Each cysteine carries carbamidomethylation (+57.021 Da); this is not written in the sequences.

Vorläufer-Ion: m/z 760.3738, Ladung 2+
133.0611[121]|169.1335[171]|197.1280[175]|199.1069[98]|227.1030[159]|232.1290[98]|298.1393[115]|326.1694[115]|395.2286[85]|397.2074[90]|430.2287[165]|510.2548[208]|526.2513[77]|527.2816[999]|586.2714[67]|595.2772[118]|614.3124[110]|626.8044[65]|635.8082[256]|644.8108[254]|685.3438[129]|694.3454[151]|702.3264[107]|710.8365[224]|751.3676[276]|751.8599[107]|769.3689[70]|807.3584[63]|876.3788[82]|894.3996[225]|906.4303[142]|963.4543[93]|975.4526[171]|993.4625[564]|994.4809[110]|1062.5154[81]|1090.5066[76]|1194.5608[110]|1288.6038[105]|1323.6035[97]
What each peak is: 133.0611 is y1+; 232.1290 is y2+; 430.2287 is y4+; 527.2816 is y5+; 614.3124 is y6+; 751.3676 is y7+; 1194.5608 is y11+; 1323.6035 is y12+; 710.8365 is y13++; 197.1280 is b2+; 326.1694 is b3+; 397.2074 is b4+; 526.2513 is b5+; 769.3689 is b7+; 906.4303 is b8+; 993.4625 is b9+; 1090.5066 is b10+; 1288.6038 is b12+; 644.8108 is b12++; 694.3454 is b13++; 510.2548 is y5-NH3+; 702.3264 is y13-NH3++; 975.4526 is b9-H2O+; 635.8082 is b12-H2O++; 685.3438 is b13-H2O++; 169.1335 is a2+; 1062.5154 is a10+; 751.8599 is parent-NH3++; 199.1069 is PT internal; 227.1030 is PE internal; 298.1393 is PEA internal; 395.2286 is PPTV internal
Rank 1: VPEAEKDHSPPTVN
How sure: confident
PTMs: none; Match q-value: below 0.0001; Protein match: Uncharacterized protein (SMACR_05340, A0A8S8ZSR6); Residues: 116-129; Observed mass: 1518.733 Da; Termini: one end was not made by the enzyme

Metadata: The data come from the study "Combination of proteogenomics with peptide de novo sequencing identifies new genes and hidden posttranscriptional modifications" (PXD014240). This one is from Sordaria macrospora. Sample details: strain: R19027 (wild type); genotype: wild type; genome: PRJNA391581; material: mycelium; time: 7 days; medium: BMM liquid medium; method: trypsin digestion, pH 8. Enzyme: trypsin.